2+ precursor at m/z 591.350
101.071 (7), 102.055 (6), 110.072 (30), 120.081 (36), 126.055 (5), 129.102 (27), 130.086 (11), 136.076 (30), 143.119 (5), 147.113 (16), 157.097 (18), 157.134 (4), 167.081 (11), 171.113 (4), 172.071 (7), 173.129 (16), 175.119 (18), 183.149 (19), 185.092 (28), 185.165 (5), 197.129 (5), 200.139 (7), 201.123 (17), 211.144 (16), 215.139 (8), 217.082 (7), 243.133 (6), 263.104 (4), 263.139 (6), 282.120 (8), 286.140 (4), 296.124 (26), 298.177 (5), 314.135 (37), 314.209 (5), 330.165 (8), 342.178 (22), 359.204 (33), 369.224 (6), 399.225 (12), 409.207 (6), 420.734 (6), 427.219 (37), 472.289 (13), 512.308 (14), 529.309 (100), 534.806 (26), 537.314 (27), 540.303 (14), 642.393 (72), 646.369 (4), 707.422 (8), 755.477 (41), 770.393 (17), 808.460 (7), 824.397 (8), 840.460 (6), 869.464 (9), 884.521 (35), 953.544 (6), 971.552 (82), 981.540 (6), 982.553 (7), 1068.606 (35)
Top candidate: IPSELLGLPSR (99%)
Bond coverage: 9 of 10
Order not fixed by the main ion series: P9-S10
Peak annotations: 175.119 = y1, 359.204 = y3, 472.289 = y4, 529.309 = y5, 642.393 = y6, 755.477 = y7, 884.521 = y8, 971.552 = y9, 1068.606 = y10, 534.806 = y10^2, 211.144 = b2, 298.177 = b3, 427.219 = b4, 540.303 = b5, 342.178 = y3-NH3, 953.544 = y9-H2O, 409.207 = b4-H2O, 183.149 = a2, 399.225 = a4, 512.308 = a5, 143.119 = internal LG-CO, 157.097 = internal PS-CO, 167.081 = internal PS-H2O, 171.113 = internal LG, 185.092 = internal PS, 215.139 = internal EL-CO, 217.082 = internal SE, 243.133 = internal EL, 296.124 = internal PSE-H2O, 314.135 = internal PSE, 330.165 = internal SEL, 102.055 = immonium E

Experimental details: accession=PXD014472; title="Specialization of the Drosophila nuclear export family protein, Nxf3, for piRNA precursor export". Sampled organism(s): Drosophila melanogaster. Conditions of this sample: strain: w1118; material: ovary; genotype: wild type (control); time: 3-5 days old; treatment: Nxf3 immunoprecipitation; extract: anti-Nxf3 immunoprecipitate, on-bead trypsin digest. The proteins underwent trypsin digestion. Mass spectrometer: Q Exactive HF. Fragmentation method: HCD.